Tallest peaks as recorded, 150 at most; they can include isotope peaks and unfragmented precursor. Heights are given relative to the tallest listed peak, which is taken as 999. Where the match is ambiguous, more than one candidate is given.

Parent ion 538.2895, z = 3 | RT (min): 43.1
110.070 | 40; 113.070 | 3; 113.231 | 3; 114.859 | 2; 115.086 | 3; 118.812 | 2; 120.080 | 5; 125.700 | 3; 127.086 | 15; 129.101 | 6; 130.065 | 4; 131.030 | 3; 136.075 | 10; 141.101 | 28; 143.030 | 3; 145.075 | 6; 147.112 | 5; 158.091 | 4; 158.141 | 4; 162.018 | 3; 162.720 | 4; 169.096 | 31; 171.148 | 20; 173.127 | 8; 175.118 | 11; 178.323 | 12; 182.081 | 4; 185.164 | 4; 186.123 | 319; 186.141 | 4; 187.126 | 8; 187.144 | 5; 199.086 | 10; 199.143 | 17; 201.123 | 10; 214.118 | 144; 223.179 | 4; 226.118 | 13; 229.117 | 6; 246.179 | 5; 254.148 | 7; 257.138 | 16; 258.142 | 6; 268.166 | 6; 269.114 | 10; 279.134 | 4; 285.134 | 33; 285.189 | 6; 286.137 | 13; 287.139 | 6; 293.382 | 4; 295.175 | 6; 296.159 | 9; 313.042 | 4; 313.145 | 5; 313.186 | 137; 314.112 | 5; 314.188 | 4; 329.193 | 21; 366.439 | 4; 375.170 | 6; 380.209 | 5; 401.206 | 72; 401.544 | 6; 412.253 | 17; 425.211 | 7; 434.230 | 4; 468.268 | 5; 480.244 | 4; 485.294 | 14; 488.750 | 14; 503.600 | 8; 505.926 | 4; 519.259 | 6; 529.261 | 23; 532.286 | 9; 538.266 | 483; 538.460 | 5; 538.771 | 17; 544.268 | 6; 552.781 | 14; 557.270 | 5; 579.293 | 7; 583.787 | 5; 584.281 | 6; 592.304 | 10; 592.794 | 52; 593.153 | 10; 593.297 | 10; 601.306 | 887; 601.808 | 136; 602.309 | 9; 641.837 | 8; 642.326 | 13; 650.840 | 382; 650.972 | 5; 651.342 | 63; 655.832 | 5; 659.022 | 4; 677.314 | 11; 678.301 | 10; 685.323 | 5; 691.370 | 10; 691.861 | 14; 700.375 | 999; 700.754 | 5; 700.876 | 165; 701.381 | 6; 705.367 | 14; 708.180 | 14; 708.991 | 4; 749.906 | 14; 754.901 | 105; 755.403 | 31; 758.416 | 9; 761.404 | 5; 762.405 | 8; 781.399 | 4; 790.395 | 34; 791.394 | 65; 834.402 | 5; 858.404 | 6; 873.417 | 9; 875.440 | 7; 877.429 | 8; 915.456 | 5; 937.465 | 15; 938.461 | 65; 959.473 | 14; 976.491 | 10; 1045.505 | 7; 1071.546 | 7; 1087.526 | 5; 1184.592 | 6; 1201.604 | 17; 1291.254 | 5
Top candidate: NVVVPQTFNERPGR [99%]
Chemical formula: C70H113N23O21; Calculated mass: 1611.8481 Da; Bond coverage: 11 of 13; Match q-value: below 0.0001; Measured neutral mass: 1611.847 Da; Stretches of unproven order: F8-E10
Interpreted peaks: 120.080: Imm-F, 158.091: y1-17, 171.148: VV-28 internal, 175.118: y1, 186.123: a2, 187.126: a2 isotope, 199.143: VV internal, 214.118: b2, 226.118: PQ internal, 285.189: a3, 295.175: b3-18, 296.159: b3-17, 313.186: b3, 314.188: b3 isotope, 329.193: y3, 412.253: b4, 434.230: y11(3+), 468.268: y4-17, 485.294: y4, 488.750: y8(2+), 532.286: prec-18(3+), 544.268: y9-17(2+), 552.781: y9(2+), 592.304: y10-18(2+), 592.794: y10-17(2+), 593.297: y10-17(2+) isotope, 601.306: y10(2+), 601.808: y10(2+) isotope, 602.309: y10(2+) 2nd isotope, 641.837: y11-18(2+), 642.326: y11-17(2+), 650.840: y11(2+), 651.342: y11(2+) isotope, 691.370: b12(2+), 691.861: y12-17(2+), 700.375: y12(2+), 700.876: y12(2+) isotope, 701.381: y12(2+) 2nd isotope, 749.906: y13(2+), 875.440: y7, 959.473: y8-17, 976.491: y8, 1087.526: y9-17, 1201.604: y10

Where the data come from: The study covers Yarrowia lipolytica and Rhodotorula toruloides. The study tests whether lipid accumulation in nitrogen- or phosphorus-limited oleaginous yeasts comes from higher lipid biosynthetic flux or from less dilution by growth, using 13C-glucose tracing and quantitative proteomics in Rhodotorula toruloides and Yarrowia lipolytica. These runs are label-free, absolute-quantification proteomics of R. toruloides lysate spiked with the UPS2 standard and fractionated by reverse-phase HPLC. Proteins were proteolysed with trypsin. The technique used to fragment the peptides was HCD.